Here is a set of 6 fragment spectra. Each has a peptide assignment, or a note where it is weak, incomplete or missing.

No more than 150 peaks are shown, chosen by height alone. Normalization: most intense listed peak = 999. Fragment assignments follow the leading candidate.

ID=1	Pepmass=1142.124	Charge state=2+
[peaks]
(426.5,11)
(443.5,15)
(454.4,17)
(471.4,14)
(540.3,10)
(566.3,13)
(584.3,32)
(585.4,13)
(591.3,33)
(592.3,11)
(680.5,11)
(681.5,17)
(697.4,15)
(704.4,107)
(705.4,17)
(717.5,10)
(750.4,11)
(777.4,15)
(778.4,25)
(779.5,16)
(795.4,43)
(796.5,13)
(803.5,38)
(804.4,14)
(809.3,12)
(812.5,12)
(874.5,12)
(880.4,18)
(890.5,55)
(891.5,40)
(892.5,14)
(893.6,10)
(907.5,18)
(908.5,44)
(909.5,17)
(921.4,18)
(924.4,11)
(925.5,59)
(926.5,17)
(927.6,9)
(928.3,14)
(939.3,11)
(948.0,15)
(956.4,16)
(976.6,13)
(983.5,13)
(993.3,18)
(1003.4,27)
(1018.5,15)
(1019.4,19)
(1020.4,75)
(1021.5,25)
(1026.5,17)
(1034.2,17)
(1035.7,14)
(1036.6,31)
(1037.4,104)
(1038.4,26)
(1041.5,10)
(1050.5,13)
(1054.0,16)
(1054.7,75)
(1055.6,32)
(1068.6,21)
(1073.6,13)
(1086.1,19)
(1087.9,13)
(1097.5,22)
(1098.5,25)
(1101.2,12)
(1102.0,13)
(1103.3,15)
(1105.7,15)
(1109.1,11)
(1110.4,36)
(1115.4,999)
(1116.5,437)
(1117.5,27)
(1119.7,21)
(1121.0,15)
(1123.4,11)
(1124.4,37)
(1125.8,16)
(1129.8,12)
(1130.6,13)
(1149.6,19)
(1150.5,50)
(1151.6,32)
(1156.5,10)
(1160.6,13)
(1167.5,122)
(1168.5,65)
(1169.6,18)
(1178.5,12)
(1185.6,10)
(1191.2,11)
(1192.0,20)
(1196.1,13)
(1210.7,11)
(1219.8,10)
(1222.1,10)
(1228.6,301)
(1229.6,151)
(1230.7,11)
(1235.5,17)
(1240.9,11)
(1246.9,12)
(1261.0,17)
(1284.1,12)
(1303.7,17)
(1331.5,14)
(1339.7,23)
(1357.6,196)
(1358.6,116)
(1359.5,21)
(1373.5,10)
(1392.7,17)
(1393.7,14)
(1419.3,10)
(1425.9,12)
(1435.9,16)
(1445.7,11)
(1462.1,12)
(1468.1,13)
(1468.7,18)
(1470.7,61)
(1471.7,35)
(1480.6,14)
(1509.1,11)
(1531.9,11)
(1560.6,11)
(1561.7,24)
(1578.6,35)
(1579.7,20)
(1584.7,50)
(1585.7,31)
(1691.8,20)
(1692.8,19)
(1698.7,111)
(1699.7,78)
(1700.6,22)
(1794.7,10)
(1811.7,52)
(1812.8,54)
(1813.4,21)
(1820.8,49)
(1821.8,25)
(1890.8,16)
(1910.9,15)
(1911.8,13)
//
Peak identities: b6 (584.3); b6 iso1 (585.4); y5 (591.3); y5 iso1 (592.3); y6 (704.4); y6 iso1 (705.4); b8-NH3 (795.4); b8-NH3 iso1 (796.5); y7 (803.5); y7 iso1 (804.4); y8 (890.5); b9-NH3 (908.5); b9-NH3 iso1 (909.5); b9 (925.5); b9 iso1 (926.5); b10-H2O (1036.6); b10-NH3 (1037.4); b10-NH3 iso1 (1038.4); y10-H2O (1097.5); y10 (1115.4); y10 iso1 (1116.5); b11-NH3 (1150.5); b11-NH3 iso1 (1151.6); b11 (1167.5); b11 iso1 (1168.5); y11 (1228.6); y11 iso1 (1229.6); y12-H2O (1339.7); y12 (1357.6); y12 iso1 (1358.6); y13 (1470.7); y13 iso1 (1471.7); b15-NH3 (1561.7); b15 (1578.6); b15 iso1 (1579.7); y14 (1584.7); y14 iso1 (1585.7); b16 (1691.8); b16 iso1 (1692.8); y15 (1698.7); y15 iso1 (1699.7); y16 (1811.7); y16 iso1 (1812.8); b17 (1820.8); b17 iso1 (1821.8)
Candidate peptides:
1. SGNIVINNLELPQSVLESISR at M+1 (likely)
2. SGNIVIN(deam)NLELPQSVLESISR (unlikely)
Either deamidation, or the instrument picked a heavier isotope.
Species: Bemisia tabaci

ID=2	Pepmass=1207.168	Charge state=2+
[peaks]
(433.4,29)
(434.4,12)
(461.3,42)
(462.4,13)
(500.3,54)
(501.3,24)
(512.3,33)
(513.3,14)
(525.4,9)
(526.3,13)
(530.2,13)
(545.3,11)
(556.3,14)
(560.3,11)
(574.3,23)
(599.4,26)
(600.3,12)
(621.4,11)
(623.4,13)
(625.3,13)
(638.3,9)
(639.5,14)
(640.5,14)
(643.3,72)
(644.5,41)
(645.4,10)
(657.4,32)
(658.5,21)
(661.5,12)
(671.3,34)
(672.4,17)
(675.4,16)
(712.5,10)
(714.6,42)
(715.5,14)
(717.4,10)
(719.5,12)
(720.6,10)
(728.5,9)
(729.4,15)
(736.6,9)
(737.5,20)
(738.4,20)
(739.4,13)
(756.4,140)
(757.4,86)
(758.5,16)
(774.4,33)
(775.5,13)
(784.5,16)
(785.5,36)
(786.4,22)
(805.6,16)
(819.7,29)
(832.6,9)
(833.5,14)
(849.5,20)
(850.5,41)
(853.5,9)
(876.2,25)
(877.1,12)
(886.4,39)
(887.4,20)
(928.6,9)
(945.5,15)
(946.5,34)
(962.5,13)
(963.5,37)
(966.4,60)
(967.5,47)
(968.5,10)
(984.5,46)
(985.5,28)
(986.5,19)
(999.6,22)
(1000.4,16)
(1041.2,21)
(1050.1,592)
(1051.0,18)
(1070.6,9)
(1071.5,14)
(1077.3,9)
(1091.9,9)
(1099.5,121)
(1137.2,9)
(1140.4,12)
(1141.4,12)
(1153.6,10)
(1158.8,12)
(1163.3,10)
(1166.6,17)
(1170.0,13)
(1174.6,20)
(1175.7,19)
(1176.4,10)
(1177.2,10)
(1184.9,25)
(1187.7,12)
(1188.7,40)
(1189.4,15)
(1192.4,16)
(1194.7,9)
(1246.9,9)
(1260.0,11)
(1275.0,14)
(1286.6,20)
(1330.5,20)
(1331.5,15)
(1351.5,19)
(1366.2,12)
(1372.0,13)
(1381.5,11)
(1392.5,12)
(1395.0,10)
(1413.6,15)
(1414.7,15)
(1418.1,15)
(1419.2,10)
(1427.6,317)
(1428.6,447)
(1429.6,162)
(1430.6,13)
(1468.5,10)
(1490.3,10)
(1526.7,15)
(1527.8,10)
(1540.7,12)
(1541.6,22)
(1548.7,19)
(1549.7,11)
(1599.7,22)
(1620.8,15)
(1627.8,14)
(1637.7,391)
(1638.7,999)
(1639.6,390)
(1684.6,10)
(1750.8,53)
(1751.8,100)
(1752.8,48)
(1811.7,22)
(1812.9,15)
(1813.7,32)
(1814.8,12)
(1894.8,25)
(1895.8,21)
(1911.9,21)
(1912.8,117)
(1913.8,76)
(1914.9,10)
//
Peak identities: y4 (500.3); y4 iso1 (501.3); y5 (599.4); y5 iso1 (600.3); b6-H2O (643.3); b7-H2O (756.4); b7-H2O iso1 (757.4); b7 (774.4); b7 iso1 (775.5); y7 (785.5); y7 iso1 (786.4); y8 (886.4); y8 iso1 (887.4); b9-H2O (966.4); b9 (984.5); b9 iso1 (985.5); y9 (999.6); y9 iso1 (1000.4); y19++ (1050.1); y20++ (1099.5); y12 (1330.5); y12 iso1 (1331.5); y13 (1427.6); y15 (1637.7); y16 (1750.8); b18 (1911.9)
Candidate peptides:
1. LTVPSYIPLPPYALTGEVPDLR at M+2 (confident)
Intensity explained: 35%; Species: Bemisia tabaci; Order not fixed by the main ion series: L1-T2, P4-Y6, P8-L9, P11-A13, G16-E17, P19-R22

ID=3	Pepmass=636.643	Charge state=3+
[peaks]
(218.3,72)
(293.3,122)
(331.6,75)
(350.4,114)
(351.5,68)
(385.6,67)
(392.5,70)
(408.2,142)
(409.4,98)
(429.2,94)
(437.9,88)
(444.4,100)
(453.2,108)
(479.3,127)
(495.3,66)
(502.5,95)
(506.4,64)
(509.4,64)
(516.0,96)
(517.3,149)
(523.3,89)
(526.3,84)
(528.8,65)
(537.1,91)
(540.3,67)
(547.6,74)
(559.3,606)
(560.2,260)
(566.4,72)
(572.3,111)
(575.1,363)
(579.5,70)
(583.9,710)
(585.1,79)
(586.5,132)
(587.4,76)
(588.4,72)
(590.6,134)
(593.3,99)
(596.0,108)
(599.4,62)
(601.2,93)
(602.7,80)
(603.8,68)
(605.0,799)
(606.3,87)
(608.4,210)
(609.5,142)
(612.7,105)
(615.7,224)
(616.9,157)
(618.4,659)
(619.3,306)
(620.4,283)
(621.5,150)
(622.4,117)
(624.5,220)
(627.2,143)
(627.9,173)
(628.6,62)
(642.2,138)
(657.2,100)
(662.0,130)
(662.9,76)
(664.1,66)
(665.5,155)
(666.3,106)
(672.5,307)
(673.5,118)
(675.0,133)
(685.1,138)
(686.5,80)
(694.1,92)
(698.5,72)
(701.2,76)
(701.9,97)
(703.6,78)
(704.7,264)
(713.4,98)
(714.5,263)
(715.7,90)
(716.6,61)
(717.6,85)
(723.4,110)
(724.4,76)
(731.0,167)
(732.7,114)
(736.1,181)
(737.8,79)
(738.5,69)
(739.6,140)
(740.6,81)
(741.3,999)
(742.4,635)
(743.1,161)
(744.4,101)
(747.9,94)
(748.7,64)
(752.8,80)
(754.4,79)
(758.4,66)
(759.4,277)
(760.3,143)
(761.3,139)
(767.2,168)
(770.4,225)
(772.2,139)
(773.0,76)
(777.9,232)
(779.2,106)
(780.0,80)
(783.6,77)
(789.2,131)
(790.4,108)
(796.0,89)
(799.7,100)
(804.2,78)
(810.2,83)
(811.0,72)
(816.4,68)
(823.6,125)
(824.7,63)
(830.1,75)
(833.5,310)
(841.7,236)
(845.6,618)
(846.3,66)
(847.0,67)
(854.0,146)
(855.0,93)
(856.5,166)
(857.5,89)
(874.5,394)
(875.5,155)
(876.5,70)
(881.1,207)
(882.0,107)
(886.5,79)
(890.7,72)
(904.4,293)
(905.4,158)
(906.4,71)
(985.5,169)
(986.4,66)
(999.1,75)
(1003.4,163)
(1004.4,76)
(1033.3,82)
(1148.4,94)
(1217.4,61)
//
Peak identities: y2 (218.3); y8++ (437.9); y4 (444.4); y9++ (502.5); b7++ (517.3); y5 (559.3); y5 iso1 (560.2); b8++ (575.1); y10++ (583.9); b9++ (618.4); b4 (642.2); y6 (672.5); y6 iso1 (673.5); b10++ (675.0); b5 (741.3); y7 (759.4); y7 iso1 (760.3); b13++ (845.6); y8 (874.5); y8 iso1 (875.5); b14++ (881.1); b6 (904.4); b6 iso1 (905.4); b7 (1033.3); b8 (1148.4)
Candidate peptides:
1. YWEYVYEDSLDLIAK at M+1 (confident)
Intensity explained: 32%; Species: Bemisia tabaci; Order not fixed by the main ion series: Y1-Y4

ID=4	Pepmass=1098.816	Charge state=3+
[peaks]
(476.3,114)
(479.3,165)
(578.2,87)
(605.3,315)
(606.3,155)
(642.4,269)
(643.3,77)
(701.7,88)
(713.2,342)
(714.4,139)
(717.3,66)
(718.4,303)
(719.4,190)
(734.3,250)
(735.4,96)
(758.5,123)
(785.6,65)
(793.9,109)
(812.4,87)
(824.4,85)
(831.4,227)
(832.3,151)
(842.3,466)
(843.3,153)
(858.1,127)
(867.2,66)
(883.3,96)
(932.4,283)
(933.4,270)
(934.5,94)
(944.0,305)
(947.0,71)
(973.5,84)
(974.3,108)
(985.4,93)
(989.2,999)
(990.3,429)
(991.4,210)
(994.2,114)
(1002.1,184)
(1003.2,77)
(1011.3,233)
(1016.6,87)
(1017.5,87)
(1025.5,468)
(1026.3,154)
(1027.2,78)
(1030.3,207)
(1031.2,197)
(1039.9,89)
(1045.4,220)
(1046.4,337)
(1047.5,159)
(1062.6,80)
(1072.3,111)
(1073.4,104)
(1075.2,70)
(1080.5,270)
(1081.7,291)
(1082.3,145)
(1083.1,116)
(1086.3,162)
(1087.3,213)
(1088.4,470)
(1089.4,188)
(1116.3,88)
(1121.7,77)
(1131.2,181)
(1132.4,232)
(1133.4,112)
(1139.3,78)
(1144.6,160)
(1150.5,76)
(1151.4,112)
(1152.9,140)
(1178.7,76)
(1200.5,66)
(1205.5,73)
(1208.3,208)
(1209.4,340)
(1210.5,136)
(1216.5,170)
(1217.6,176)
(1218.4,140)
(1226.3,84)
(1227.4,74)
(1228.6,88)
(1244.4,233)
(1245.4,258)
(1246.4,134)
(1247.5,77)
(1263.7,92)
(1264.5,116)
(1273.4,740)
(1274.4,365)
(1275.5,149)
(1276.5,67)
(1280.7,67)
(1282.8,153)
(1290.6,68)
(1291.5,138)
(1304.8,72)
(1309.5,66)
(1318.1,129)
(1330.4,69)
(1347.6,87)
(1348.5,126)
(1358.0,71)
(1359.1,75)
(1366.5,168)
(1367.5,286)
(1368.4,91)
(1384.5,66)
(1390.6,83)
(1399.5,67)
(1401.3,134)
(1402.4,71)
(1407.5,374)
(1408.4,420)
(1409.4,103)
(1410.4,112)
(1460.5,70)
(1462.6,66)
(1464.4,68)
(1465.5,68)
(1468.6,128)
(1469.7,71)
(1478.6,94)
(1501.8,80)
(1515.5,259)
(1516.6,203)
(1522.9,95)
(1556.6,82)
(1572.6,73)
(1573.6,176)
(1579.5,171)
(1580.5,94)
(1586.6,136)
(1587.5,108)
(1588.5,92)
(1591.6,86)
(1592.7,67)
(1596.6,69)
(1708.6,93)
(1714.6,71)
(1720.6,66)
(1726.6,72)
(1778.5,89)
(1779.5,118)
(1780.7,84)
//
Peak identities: y4 (479.3); b5 (578.2); y5 (642.4); y5 iso1 (643.3); y6 (713.2); y6 iso1 (714.4); b7-NH3 (717.3); b7 (734.3); b7 iso1 (735.4); y7 (842.3); y7 iso1 (843.3); y16++ (858.1); b8 (883.3); y18++ (944.0); b18++ (947.0); y8 (989.2); y8 iso1 (990.3); y19++ (1025.5); b9 (1030.3); y9 (1088.4); y9 iso1 (1089.4); b10 (1131.2); y21++ (1132.4); b22++ (1152.9); y10 (1216.5); b11 (1244.4); y11 (1273.4); y11 iso1 (1274.4); y23++ (1280.7); y12-NH3 (1384.5); b12 (1407.5); b26++ (1408.4); b13 (1464.4); b13 iso1 (1465.5); y28++ (1501.8); y13 (1515.5); y13 iso1 (1516.6); b14 (1579.5); b14 iso1 (1580.5); y14 (1586.6); y14 iso1 (1587.5); y16 (1714.6); b17 (1778.5); b17 iso1 (1779.5)
Candidate peptides:
1. YKGNDGVC(mmts)FTLYGDGAANQGQVFEAYNMSK at M+1 (likely)
2. YKGN(deam)DGVC(mmts)FTLYGDGAANQGQVFEAYNMSK (unlikely)
Either deamidation, or the instrument picked a heavier isotope.
Species: Bemisia tabaci

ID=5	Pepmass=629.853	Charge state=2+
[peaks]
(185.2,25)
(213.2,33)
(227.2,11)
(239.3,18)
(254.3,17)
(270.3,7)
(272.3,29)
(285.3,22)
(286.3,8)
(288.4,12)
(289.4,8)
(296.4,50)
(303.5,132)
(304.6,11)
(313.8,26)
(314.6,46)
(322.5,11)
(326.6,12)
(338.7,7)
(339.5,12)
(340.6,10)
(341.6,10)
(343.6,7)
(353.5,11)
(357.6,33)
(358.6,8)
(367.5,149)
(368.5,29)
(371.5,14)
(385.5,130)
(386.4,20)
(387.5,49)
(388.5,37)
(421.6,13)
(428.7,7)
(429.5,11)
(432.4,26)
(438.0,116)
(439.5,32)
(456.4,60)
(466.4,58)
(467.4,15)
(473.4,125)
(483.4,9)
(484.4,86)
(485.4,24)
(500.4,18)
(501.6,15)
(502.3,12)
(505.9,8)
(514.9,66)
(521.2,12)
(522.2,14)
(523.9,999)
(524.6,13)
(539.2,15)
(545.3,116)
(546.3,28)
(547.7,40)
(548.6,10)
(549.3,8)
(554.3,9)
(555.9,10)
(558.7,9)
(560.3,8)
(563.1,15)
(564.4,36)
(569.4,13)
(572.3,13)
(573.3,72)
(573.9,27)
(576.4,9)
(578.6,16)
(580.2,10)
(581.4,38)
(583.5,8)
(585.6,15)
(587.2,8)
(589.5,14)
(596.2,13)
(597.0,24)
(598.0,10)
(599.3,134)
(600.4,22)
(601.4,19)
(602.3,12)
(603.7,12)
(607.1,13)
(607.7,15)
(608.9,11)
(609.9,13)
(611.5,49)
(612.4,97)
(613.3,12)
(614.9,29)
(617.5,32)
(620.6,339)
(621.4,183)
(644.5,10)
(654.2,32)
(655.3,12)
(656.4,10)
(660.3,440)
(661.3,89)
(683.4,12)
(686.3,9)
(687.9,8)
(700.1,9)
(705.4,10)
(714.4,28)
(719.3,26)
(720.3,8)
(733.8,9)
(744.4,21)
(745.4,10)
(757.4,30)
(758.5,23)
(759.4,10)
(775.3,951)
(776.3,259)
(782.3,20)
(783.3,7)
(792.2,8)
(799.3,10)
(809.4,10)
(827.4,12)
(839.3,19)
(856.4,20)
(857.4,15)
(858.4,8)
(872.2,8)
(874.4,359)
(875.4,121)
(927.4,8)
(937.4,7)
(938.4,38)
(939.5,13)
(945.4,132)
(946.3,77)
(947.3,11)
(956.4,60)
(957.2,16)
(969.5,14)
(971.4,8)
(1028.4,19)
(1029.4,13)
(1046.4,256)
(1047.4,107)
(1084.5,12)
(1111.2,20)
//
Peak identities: a2 (185.2); b2 (213.2); y7++ (438.0); b5-H2O (466.4); b5-H2O iso1 (467.4); y8++ (473.4); b5 (484.4); b5 iso1 (485.4); y9++ (523.9); y4 (545.3); y4 iso1 (546.3); y10++ (573.3); b6-H2O (581.4); b6 (599.3); b6 iso1 (600.4); precursor-H2O++ (620.6); y5 (660.3); y5 iso1 (661.3); b7 (714.4); y6-H2O (757.4); y6 (775.3); y6 iso1 (776.3); y7-H2O (856.4); y7 (874.4); y7 iso1 (875.4); b9-H2O (938.4); y8 (945.4); y8 iso1 (946.3); b9 (956.4); b9 iso1 (957.2); y9 (1046.4); y9 iso1 (1047.4)
Candidate peptides:
1. LVTAVN(deam)DIEKR (confident)
Intensity explained: 67%; Order not fixed by the main ion series: I8-E9, K10-R11

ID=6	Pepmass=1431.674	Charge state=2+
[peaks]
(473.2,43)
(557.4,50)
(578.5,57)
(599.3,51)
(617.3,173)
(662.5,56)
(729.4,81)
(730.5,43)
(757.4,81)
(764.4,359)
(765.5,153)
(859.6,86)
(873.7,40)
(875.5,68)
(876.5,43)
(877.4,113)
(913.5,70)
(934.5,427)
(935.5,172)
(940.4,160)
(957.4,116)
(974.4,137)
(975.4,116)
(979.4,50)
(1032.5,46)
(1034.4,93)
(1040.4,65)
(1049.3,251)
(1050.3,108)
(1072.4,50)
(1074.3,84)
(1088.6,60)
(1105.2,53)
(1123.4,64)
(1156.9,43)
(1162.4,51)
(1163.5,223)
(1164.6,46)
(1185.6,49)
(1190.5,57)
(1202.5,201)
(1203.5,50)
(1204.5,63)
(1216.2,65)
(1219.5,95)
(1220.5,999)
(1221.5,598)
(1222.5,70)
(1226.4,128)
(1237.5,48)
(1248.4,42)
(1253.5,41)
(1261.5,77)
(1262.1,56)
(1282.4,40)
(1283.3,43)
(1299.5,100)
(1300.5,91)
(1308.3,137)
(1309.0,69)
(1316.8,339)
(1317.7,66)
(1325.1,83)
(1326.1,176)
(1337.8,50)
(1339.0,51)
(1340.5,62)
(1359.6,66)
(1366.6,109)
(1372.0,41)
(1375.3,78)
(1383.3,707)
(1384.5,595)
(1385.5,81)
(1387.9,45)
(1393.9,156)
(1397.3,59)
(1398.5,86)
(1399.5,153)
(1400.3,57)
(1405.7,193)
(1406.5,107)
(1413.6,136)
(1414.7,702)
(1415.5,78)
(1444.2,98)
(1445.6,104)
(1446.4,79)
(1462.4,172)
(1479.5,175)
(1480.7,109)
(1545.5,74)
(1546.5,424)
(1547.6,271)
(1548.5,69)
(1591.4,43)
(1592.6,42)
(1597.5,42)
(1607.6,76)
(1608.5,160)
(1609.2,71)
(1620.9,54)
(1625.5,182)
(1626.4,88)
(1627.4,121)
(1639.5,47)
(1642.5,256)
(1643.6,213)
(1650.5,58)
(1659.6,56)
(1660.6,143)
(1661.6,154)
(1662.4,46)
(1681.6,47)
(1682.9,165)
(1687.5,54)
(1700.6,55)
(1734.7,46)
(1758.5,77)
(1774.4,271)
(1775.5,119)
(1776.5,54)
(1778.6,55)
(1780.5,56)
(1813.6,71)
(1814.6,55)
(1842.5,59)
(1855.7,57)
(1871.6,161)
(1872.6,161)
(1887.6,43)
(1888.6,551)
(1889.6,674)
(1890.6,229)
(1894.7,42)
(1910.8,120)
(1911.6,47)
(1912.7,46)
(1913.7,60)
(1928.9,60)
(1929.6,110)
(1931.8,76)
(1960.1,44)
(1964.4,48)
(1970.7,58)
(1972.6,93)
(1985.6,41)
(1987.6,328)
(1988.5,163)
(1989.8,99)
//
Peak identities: y5-H2O (599.3); y5 (617.3); y6 (764.4); y6 iso1 (765.5); b8 (875.5); b8 iso1 (876.5); y7 (877.4); y8 (934.5); y8 iso1 (935.5); b9-NH3 (957.4); b9 (974.4); y9 (1049.3); y9 iso1 (1050.3); b10 (1088.6); y10 (1163.5); y10 iso1 (1164.6); b11-NH3 (1185.6); b11 (1202.5); y11 (1220.5); y11 iso1 (1221.5); b12-NH3 (1299.5); b12-NH3 iso1 (1300.5); b12 or y23-H2O++ (1316.8); y12 (1383.3); y12 iso1 (1384.5); b13-NH3 (1462.4); b13 (1479.5); b13 iso1 (1480.7); y13 (1546.5); y13 iso1 (1547.6); b14-NH3 (1625.5); b14-NH3 iso1 (1626.4); b14 (1642.5); b14 iso1 (1643.6); y14 (1660.6); y14 iso1 (1661.6); b15-H2O (1681.6); b16 (1813.6); b16 iso1 (1814.6); y16-NH3 (1871.6); y16-NH3 iso1 (1872.6); y16 (1888.6); y16 iso1 (1889.6); b17-H2O (1910.8); b17 (1928.9); y17-NH3 (1970.7); b18 (1985.6); y17 (1987.6); y17 iso1 (1988.5)
Candidate peptides:
1. LVQANSDFVNNNYYGNN(deam)GIFNEVQK (possible)
2. LVQANSDFVNNNYYGNN(deam)GLFNEVQK (possible)
These differ only by I and L, which have the same mass.

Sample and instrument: Taxonomy: Bemisia tabaci. Adults ground in liquid nitrogen, TCA-acetone precipitation, urea solubilisation, DTT reduction, MMTS blocking, trypsin digestion, SPE desalting; nanoLC C18 on LTQ Orbitrap Velos, top-10 DDA, triplicate injections with blanks. Recorded for this sample: material: whole adult insects; medium: cotton seedlings. Enzyme used for proteolysis: trypsin. The mass spectrometer was LTQ Orbitrap Velos. Expect fragment mass errors of up to 0.5 m/z.